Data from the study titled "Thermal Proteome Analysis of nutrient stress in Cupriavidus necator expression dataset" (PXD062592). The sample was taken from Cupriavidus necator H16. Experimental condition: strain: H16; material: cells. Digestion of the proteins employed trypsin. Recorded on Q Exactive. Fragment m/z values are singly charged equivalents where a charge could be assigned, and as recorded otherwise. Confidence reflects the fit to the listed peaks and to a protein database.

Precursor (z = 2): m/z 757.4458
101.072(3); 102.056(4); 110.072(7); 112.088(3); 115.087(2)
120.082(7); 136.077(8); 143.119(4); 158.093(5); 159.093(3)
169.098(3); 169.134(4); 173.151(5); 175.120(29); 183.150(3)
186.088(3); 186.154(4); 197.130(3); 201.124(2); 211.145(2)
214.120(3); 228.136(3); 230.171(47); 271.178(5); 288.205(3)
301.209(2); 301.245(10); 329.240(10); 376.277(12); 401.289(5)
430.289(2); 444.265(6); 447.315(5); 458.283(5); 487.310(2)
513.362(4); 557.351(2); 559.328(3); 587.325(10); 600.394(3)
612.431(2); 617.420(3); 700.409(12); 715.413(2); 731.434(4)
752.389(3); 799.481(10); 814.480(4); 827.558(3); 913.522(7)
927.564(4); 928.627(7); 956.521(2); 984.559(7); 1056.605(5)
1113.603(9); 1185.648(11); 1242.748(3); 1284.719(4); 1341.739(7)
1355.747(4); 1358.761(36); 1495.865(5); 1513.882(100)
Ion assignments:
m/z 102.056: immonium E
m/z 112.088: immonium R-NH3
m/z 158.093: y1-NH3
m/z 175.120: y1
m/z 230.171: cleaved tag
m/z 271.178: y2-NH3
m/z 288.205: y2
m/z 301.245: a1
m/z 329.240: b1
m/z 401.289: y3
m/z 430.289: a2
m/z 458.283: b2
m/z 559.328: a3
m/z 587.325: b3
m/z 700.409: b4
m/z 715.413: y6
m/z 799.481: b5
m/z 814.480: y7
m/z 913.522: b6
m/z 927.564: y8
m/z 984.559: b7
m/z 1056.605: y9
m/z 1113.603: b8
m/z 1185.648: y10
m/z 1513.882: prec
Ranked matches:
1. [TMT6plex]-VEEIVNAEILR - 0.99
Chemical formula: C64[13C]4H117N16[15N]O21; Monoisotopic mass: 1512.8714 Da; From protein: Alanine--tRNA ligase (alaS, Q0K823); Residues the ladder does not order: none